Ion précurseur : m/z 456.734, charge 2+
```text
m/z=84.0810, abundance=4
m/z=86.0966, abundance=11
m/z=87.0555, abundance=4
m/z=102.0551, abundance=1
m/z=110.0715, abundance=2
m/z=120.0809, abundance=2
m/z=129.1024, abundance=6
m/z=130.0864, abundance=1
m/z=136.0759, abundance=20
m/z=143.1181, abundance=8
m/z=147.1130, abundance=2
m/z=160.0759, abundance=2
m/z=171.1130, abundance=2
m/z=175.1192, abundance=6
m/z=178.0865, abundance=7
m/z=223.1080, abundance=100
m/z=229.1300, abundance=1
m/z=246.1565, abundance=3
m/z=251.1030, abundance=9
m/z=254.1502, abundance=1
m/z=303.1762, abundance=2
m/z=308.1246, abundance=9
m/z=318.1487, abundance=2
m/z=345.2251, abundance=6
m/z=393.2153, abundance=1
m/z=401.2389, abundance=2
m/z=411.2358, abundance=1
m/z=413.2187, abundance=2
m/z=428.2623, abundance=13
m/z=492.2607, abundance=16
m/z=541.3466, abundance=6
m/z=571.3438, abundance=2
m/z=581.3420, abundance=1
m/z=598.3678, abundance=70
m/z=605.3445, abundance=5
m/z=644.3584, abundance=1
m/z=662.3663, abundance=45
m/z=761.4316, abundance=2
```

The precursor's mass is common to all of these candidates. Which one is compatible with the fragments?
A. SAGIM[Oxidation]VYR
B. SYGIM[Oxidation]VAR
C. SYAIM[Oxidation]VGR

Answer: B

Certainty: 99%
Marked peaks:
- 223.1080: a2
- 598.3678: y6-CH4SO
- 662.3663: y6
- 136.0759: immonium Y
- 492.2607: y4
- 428.2623: y4-CH4SO
- 86.0966: immonium L/I
- 308.1246: b3
- 251.1030: b2
- 143.1181: GI-CO internal
- 175.1192: y1
- 345.2251: y3
- 541.3466: y5-CH4SO
- 605.3445: y5
- 246.1565: y2
- 318.1487: GIM[Oxidation] internal
- 171.1130: GI internal
- 413.2187: y7^2+
- 303.1762: y5^2+
- 761.4316: y7-CH4SO
- 229.1300: y2-NH3